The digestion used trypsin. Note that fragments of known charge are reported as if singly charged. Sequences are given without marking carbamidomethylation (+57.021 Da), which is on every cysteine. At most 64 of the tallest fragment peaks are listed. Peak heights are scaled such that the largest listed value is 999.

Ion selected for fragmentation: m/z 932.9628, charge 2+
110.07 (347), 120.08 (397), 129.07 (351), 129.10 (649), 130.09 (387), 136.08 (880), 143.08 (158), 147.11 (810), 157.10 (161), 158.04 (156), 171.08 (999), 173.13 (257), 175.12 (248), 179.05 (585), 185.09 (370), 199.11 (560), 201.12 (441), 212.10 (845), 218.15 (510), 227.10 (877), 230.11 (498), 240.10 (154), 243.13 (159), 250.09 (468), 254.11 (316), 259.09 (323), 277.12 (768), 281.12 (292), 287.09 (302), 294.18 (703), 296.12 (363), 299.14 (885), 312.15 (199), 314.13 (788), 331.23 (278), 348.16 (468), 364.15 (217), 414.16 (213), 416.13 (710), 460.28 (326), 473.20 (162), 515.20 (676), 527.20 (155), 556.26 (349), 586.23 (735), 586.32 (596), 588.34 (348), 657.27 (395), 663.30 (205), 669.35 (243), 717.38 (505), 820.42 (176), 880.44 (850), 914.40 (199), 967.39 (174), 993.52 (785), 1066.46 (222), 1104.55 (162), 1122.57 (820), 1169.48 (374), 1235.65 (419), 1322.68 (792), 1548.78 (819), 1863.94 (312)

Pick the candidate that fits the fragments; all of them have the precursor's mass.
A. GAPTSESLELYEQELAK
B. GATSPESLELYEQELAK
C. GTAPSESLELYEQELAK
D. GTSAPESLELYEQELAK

B fits best.

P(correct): 0.99
Interpreted peaks:
- b4-H2O, 299.14
- imm Y, 136.08
- PE internal, 227.10
- y7, 880.44
- b3-H2O, 212.10
- y9, 1122.57
- y13, 1548.78
- y1, 147.11
- y11, 1322.68
- SPE internal, 314.13
- y8, 993.52
- y1-H2O, 129.10
- PE-CO internal, 199.11
- y2, 218.15
- y6, 717.38
- b3, 230.11
- y2-NH3, 201.12
- y10, 1235.65
- y1-NH3, 130.09
- SP internal, 185.09
- SPE-H2O internal, 296.12
- b2, 129.07
- PESLE internal, 556.26
- y5, 588.34
- y4, 460.28
- y3, 331.23
- PESLEL internal, 669.35
- y9-H2O, 1104.55
- SP-CO internal, 157.10
- LE internal, 243.13